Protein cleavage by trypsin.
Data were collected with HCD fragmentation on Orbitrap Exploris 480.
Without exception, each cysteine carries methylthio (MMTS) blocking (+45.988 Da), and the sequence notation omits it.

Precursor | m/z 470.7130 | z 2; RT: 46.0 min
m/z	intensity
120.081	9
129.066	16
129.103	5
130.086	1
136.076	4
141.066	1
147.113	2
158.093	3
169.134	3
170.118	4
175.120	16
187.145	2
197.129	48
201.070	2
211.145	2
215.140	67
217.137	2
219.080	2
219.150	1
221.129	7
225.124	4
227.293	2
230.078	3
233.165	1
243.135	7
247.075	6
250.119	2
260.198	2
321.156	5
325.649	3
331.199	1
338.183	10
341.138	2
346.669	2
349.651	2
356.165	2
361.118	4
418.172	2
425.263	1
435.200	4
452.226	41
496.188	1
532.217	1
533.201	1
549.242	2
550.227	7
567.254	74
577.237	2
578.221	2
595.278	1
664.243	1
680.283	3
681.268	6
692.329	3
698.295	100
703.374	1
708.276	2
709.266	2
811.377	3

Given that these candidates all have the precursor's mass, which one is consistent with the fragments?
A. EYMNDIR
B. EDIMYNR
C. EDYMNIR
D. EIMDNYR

Choice D, EIMDNYR. Matched b and y ions stand at 2 for A, 3 for B, 2 for C and 8 for D.

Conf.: firm, 99%
Peak labels: 136.076 (immonium Y), 158.093 (y1-NH3), 175.120 (y1), 215.140 (a2), 219.080 (internal-MD-CO), 225.124 (b2-H2O), 230.078 (internal-DN), 243.135 (b2), 247.075 (internal-MD), 321.156 (y2-NH3), 338.183 (y2), 341.138 (y5-NH3 2+), 349.651 (y5 2+), 356.165 (b3-H2O), 361.118 (internal-MDN), 435.200 (y3-NH3), 452.226 (y3), 549.242 (y4-H2O), 550.227 (y4-NH3), 567.254 (y4), 680.283 (y5-H2O), 681.268 (y5-NH3), 698.295 (y5), 811.377 (y6)